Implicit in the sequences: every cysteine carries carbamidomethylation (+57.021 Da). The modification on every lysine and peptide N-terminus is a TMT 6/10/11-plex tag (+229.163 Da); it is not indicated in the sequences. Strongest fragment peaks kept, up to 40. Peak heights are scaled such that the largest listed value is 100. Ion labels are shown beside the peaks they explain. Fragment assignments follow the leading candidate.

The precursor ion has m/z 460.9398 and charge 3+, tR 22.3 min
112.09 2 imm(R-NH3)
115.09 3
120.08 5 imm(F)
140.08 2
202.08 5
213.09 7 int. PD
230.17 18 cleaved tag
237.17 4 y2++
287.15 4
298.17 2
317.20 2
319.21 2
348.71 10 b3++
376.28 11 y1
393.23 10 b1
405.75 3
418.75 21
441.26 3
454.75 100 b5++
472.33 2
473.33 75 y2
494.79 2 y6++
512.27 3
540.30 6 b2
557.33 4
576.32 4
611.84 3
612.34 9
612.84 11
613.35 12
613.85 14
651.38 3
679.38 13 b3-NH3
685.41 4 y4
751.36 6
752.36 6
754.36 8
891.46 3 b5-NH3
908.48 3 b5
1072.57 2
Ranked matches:
1. YFRPDPK (0.98)
Modified residues: only the fixed ones
Calculated mass: 1379.7967 Da
Precursor error: +0.6 ppm
Share of listed intensity explained: 67%
Peptide ends: one end was not made by the enzyme

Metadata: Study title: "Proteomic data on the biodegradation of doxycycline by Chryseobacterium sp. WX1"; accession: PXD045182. Species of origin: Chryseobacterium sp. P567. Cleaved with trypsin. The fragmentation method was HCD, and the measurements were made on Orbitrap Exploris 480.